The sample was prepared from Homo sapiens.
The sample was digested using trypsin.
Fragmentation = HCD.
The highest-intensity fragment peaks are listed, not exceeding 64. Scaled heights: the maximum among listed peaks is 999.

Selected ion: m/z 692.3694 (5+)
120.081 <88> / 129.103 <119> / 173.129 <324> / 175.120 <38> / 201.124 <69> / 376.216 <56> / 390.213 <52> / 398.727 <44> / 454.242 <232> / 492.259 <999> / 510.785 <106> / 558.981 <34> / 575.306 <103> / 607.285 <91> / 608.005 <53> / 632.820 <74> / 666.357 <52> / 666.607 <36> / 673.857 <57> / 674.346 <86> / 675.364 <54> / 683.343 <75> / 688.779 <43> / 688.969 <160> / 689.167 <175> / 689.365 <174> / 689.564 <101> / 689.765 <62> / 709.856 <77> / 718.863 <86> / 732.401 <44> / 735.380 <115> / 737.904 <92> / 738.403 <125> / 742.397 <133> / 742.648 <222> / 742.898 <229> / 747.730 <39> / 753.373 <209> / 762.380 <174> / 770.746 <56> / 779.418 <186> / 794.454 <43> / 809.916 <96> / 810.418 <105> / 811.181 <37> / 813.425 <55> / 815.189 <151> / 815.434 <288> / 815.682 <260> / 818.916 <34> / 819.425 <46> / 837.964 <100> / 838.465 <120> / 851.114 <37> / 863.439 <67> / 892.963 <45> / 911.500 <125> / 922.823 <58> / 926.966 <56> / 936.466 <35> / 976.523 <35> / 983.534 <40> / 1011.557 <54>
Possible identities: {"SLGERVHQLEDTASIFSLKEIQLQKDPGYR": "confident"}
Modifications: none
Formula: C152H245N43O49
Calculated mass: 3456.8001 Da
Error: +3.0 ppm
Share of listed intensity explained: 70%
Cleavages seen: 21 of 29
Protein: Cyclin-dependent kinase 18 (CDK18, Q07002)
Location: 427-456
Protein's organism: Homo sapiens
Neutral mass: 3456.811 Da
Residues the ladder does not order: S1-L2, G3-H7, I21-Q22, P27-Y29
What each peak is:
y1 175.12
y4 492.26
y5 607.29
y6 735.38
y7 863.44
y8 976.52
y11++ 673.86
y12++ 737.90
y13++ 794.45
y14++ 837.96
y14+++ 558.98
y15++ 911.50
y15+++ 608.01
y17++ 1011.56
y21+++ 813.43
y22+++ 851.11
b2 201.12
b7 779.42
b7++ 390.21
b8++ 454.24
b9++ 510.79
b10++ 575.31
b11++ 632.82
b12++ 683.34
b13++ 718.86
b14++ 762.38
b15++ 818.92
b20+++ 747.73
b13-H2O++ 709.86
b14-H2O++ 753.37
b15-H2O++ 809.92
b17-H2O++ 926.97
a2 173.13
parent-NH3^5 688.97
immonium F 120.08
parent-NH3^5 M+1 689.17
parent-NH3^5 M+2 689.37
parent-NH3^5 M+3 689.56
y12++ M+1 738.40
b15-H2O++ M+1 810.42
y14++ M+1 838.47